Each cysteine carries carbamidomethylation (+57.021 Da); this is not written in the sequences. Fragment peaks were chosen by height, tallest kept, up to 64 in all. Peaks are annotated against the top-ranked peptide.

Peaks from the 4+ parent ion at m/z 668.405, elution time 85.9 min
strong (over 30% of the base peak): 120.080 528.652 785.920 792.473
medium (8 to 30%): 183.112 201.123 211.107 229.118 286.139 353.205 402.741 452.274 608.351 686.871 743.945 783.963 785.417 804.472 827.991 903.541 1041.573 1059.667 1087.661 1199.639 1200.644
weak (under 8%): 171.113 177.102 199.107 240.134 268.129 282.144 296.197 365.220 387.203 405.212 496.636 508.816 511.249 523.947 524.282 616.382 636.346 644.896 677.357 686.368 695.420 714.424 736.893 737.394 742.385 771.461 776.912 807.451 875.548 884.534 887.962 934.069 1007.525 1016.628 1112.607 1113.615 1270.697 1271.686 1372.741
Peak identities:
171.113: internal PT-CO
199.107: internal PT
282.144: internal PSP
296.197: internal VPV
353.205: b7++
402.741: b8++
452.274: b9++
508.816: b10++
528.652: y15+++
608.351: b6+
616.382: y11++
644.896: y12++
695.420: y13++
743.945: y14++
783.963: y15-NH3++
792.473: y15++
804.472: b8+
827.991: y16++
875.548: a9+
884.534: y17++
903.541: b9+
934.069: y18++
1016.628: b10+
1059.667: a11+
1087.661: b11+
Peptide: RAPSPVPVVLAPPTGPAPQIAILRPR
ID confidence: highly likely
Modifications: none; Formula: C123H208N36O30; Bond coverage: 10 of 25; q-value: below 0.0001; Source protein: C3H1-type domain-containing protein (TGME49_306400, S8G6X4); Precursor neutral mass: 2669.591 Da; Residues the ladder does not order: R1-V6, P16-R26
Likely also present: EVGFPTTASAPHSILEAFK [z=3] - b2+ 229.118, b3+ 286.139, y3+ 365.220, y9+ 1041.573, y10+ 1112.607, y11+ 1199.639

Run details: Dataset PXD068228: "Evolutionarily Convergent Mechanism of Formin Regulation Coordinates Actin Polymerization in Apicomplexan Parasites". Material from Toxoplasma gondii ME49 was analysed. Sample conditions: strain: ME49; extract: in-gel tryptic digest. Enzyme used for proteolysis: trypsin. These spectra were measured on Orbitrap Eclipse.